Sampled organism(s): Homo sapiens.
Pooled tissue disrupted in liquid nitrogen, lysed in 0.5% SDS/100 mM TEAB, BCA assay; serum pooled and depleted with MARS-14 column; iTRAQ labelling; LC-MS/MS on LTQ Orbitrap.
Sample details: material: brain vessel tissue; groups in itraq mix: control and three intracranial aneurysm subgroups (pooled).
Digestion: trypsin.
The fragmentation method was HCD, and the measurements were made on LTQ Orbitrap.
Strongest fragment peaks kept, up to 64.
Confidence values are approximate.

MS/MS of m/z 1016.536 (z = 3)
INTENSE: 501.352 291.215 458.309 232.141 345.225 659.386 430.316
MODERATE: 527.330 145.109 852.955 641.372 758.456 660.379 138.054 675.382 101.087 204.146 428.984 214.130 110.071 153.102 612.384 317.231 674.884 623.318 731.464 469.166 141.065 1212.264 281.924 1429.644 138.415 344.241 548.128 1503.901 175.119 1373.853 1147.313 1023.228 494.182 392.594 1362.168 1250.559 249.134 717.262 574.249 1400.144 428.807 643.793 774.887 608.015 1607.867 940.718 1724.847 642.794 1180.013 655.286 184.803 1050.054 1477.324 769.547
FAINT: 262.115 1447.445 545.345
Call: (+144.10)-SLLSNVEGDNAVPMQHNNRPTQPLK(+144.10)
Reliability: 90%
PTMs: an iTRAQ 4-plex tag on the N-terminus and an iTRAQ 4-plex tag on K25
Calculated monoisotopic mass: 3046.5862 Da
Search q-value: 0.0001
Protein match: Carbonic anhydrase 1 (CA1, P00915)
Location: 229-253
Neutral mass: 3046.586 Da
Order not fixed by the main ion series: E7-V12, M14-Q15, H16-Q22, P23-L24
Peak labels:
immonium H	110.071
intact tag	145.109
a1	204.146
b1	232.141
y1	291.215
a2	317.231
b2	345.225
a3	430.316
b3	458.309
y3	501.352
b4-H2O	527.330
b4	545.345
y4-NH3	612.384
b5-H2O	641.372
b5	659.386
y10^2	674.884
y10^2+i	675.382
b6	758.456
y13^2	852.955
y12	1607.867